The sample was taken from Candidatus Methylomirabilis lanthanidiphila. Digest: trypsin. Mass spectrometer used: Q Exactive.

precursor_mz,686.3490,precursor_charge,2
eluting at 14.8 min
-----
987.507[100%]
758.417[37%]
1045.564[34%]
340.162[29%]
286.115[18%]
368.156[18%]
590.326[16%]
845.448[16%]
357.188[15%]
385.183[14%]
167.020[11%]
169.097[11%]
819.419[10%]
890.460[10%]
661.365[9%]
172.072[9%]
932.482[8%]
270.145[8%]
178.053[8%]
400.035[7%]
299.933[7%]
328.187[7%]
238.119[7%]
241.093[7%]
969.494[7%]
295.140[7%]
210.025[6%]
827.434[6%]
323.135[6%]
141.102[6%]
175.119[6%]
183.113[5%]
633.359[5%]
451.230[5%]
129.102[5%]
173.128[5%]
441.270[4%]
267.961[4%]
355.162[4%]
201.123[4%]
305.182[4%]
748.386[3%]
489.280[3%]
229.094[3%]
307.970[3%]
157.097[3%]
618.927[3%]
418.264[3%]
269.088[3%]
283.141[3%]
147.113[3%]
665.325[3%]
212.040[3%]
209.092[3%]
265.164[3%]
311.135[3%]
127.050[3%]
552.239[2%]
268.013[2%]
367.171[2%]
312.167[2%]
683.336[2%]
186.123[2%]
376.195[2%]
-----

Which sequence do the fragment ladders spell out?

Precursor (2+) at m/z 686.3490: neutral mass 1370.683 Da.

In the y series, reading runs from the C-terminus and begins at water plus a proton (19.018):
y1 147.113: +128.095 = K
y3 305.182: +158.069 = a gap (could be A + S, or G + T, in either order)
y4 418.264: +113.082 = L/I
y6 633.359: +215.095 = a gap (could be N + T, or Q + S, in either order)
y7 748.386: +115.027 = D
y8 819.419: +71.033 = A
y9 890.460: +71.041 = A
y10 987.507: +97.047 = P
MH+ minus the last y ion: 384.18 = a gap that this step does not resolve

b series, read from the N-terminus, beginning at a proton (1.007):
b ion 172.072: +171.065 = a gap (could be G + N, in either order)
b ion 286.115: +114.043 = N
b ion 385.183: +99.068 = V

From these steps alone: {171.065}NVPAAD{215.095}L{158.069}K. I and L are not distinguished.

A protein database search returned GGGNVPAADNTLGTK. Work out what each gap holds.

171.065: GGG, 171.064 by calculation
215.095: NT, 215.091 by calculation
158.069: GT, 158.069 by calculation
Whole peptide: calculated 1370.679 Da, measured 1370.683.

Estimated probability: 99%
Assignments: 147.113 [y1], 305.182 [y3], 418.264 [y4], 633.359 [y6], 748.386 [y7], 819.419 [y8], 890.460 [y9], 987.507 [y10], 172.072 [b3], 286.115 [b4], 385.183 [b5], 129.102 [y1-H2O], 969.494 [y10-H2O], 269.088 [b4-NH3], 367.171 [b5-H2O], 368.156 [b5-NH3], 357.188 [a5], 229.094 [int. GGN], 355.162 [int. PAAD]